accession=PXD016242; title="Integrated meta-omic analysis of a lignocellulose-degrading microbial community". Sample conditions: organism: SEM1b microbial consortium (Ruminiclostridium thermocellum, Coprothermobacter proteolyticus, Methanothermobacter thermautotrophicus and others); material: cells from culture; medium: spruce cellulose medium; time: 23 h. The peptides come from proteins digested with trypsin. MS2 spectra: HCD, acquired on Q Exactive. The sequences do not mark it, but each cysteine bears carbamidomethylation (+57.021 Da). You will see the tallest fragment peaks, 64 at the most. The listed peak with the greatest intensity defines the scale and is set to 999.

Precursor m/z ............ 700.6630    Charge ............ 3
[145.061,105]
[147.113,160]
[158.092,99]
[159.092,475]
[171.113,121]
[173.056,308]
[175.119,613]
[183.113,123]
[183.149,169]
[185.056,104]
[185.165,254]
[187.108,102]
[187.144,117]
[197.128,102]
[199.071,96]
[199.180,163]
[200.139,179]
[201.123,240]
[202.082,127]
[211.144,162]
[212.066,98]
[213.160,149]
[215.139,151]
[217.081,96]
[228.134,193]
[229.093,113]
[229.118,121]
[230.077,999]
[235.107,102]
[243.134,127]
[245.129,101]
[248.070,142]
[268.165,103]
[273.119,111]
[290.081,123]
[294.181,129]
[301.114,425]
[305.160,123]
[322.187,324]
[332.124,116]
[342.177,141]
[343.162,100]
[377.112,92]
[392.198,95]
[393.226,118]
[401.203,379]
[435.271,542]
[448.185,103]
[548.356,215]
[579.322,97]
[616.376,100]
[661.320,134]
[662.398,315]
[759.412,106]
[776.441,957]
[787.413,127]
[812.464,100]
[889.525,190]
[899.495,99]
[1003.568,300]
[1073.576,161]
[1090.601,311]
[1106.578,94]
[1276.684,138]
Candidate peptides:
- DGGAFSCEWSNINNILFR	high
PTMs: only the fixed ones | Formula: C92H134N26O29S | Calculated monoisotopic mass: 2098.9531 Da | Matched intensity: 65% | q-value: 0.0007 | Protein: endo-1,4-beta-xylanase (Cthe_2972, A3DJP0) | Position in protein: 60-77 | Taxon: Acetivibrio thermocellus | Precursor neutral mass: 2098.967 Da | Order taken from the database: D1-G2, S6-E8
What each peak is:
145.061 a2
158.092 y1-NH3
159.092 imm. W
173.056 b2
175.119 y1
200.139 internal-NI-CO
202.082 a3
212.066 b3-H2O
228.134 internal-NI
229.093 internal-NN
230.077 b3
235.107 internal-FS
248.070 internal-SC
273.119 a4
290.081 internal-CE
301.114 b4
305.160 y2-NH3
322.187 y2
342.177 internal-NIN
377.112 internal-SCE
435.271 y3
448.185 b5
548.356 y4
662.398 y5
759.412 y6-NH3
776.441 y6
889.525 y7
1003.568 y8
1073.576 y9-NH3
1090.601 y9
1276.684 y10